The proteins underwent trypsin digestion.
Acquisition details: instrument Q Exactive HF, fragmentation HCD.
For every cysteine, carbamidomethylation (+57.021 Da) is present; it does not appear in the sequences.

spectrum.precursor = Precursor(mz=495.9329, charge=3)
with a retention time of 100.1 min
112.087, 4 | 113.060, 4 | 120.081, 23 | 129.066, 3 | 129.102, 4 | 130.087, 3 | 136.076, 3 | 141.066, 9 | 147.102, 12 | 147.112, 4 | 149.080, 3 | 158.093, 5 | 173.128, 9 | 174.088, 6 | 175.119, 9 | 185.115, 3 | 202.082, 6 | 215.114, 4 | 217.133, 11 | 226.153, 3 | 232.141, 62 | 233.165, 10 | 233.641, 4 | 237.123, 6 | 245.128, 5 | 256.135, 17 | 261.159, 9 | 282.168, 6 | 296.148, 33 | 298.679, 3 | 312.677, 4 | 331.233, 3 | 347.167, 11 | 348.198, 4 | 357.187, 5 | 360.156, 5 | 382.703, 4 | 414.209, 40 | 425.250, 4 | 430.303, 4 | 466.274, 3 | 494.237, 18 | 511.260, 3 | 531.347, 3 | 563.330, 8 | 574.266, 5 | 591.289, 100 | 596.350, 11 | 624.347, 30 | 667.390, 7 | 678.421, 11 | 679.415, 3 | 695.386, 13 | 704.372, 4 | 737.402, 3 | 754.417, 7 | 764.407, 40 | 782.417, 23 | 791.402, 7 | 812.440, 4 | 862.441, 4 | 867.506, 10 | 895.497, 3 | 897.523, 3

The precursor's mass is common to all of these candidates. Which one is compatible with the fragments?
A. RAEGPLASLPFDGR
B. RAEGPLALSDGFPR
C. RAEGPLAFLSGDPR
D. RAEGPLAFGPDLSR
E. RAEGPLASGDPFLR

Answer: A

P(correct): 99%
Peak assignments: R-17 immonium 112.087, F immonium 120.081, y1-17 158.093, y3(2+) 174.088, y1 175.119, y2-17 215.114, internal PF-28 217.133, y2 232.141, internal PF 245.128, b5(2+) 256.135, y5(2+) 296.148, b6(2+) 312.677, y3 347.167, b7(2+) 348.198, b3 357.187, internal PFD 360.156, b8-18(2+) 382.703, b4 414.209, y4 494.237, b5 511.260, y5-17 574.266, y5 591.289, a6 596.350, b6 624.347, a7 667.390, b7 695.386, y6 704.372, a8 754.417, b8-18 764.407, b8 782.417, y7 791.402, y8 862.441, a9 867.506, b9 895.497